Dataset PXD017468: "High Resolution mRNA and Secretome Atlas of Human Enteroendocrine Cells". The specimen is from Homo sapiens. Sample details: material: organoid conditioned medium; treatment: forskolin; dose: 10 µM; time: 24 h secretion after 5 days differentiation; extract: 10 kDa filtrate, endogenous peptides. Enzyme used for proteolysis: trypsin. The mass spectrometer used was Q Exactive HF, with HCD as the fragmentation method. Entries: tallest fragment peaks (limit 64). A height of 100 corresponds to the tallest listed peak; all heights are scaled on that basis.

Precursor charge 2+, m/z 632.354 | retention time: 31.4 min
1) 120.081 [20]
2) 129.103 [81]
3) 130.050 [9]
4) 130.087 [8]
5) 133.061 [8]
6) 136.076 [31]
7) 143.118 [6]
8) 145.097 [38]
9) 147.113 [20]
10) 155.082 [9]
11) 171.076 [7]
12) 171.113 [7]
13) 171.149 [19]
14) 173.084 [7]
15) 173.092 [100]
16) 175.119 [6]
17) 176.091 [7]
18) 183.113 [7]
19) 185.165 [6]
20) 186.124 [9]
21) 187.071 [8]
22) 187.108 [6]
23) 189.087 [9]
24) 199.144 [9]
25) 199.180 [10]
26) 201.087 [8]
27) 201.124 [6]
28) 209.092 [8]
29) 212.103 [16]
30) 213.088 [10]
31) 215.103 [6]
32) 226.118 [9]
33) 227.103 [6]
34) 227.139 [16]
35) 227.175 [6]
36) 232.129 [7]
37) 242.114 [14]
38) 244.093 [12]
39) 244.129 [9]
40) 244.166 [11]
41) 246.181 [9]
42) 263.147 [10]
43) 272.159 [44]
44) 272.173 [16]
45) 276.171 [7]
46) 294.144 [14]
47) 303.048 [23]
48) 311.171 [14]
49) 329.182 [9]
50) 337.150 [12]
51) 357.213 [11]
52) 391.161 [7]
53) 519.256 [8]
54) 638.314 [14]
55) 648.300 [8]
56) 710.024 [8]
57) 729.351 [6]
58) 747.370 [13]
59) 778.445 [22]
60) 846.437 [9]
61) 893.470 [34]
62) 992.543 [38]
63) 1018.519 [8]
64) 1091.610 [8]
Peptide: TAVVDGAFKEVK, 0.99
Chemical formula: C57H94N14O18; Share of listed intensity explained: 57%; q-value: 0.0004; From protein: Peroxiredoxin-2 (PRDX2, P32119); Protein positions: 18-29; Measured neutral mass: 1262.693 Da; Residues the ladder does not order: T1-A2, G6-E10
Matched peaks:
120.081: imm(F)
129.103: y1-18
130.087: y1-17
143.118: internal-AV-28
145.097: a2
147.113: y1
155.082: b2-18
171.113: internal-AV
171.149: internal-VV-28
173.092: b2
187.108: internal-VD-28
199.144: internal-VV
215.103: internal-VD
244.093: internal-DGA
244.166: a3
246.181: y2
272.159: b3
276.171: internal-FK
357.213: y3-18
391.161: internal-DGAF
778.445: y7
893.470: y8
992.543: y9
1018.519: b10
1091.610: y10